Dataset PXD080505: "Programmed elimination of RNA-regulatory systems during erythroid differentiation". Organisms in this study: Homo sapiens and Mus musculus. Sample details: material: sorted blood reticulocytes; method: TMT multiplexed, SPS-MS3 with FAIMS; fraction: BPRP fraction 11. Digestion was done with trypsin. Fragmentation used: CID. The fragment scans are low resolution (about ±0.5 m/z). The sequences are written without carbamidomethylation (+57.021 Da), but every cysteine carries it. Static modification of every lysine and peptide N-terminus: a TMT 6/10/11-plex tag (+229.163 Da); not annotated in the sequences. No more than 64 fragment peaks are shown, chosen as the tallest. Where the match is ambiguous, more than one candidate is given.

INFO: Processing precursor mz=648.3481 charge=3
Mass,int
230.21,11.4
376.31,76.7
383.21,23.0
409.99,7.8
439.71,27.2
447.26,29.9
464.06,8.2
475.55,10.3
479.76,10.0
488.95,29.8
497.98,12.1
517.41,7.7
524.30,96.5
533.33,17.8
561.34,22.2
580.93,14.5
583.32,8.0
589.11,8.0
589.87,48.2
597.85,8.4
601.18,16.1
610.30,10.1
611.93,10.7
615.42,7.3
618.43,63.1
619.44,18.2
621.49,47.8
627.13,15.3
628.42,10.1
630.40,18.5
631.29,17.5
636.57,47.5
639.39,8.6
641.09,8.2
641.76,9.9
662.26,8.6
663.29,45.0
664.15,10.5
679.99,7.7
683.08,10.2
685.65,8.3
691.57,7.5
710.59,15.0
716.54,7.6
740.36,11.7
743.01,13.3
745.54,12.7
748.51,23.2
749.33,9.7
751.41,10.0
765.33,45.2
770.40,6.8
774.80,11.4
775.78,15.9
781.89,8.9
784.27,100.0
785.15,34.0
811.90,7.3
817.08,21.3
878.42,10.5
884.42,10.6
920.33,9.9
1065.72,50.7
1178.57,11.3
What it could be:
- FGDLSSASAIM[Oxidation]GNAK | high
Modified residues: oxidation on M11; Molecular formula: C78[13C]8H141N19[15N]2O27S; Precursor mass error: -0.6 ppm; Explained intensity: 60%; Cleavage: one end was not made by the enzyme
Peak labels: y1 +K (376.31); y2 +A (447.26); y3 +N (561.34); y4 +G (618.43); y5 +M[Oxidation] (765.33); y5(2+) (383.21); y6 +I (878.42); y6(2+) (439.71); y7(2+) +A (475.55); y10(2+) +SAS (597.85); y11(2+) +S (641.76); b4 (662.26); b8(2+) (497.98); b9 +A (1065.72); b9(2+) (533.33); b10 +I (1178.57); b10(2+) (589.87); b11(2+) +M[Oxidation] (663.29); y10-18(2+) (589.11); b8-18(2+) (488.95); b9-18(2+) (524.30); b10-18(2+) (580.93); b12-18(2+) (683.08); y14(2+) or b14(2+) (784.27); y4+i (619.44)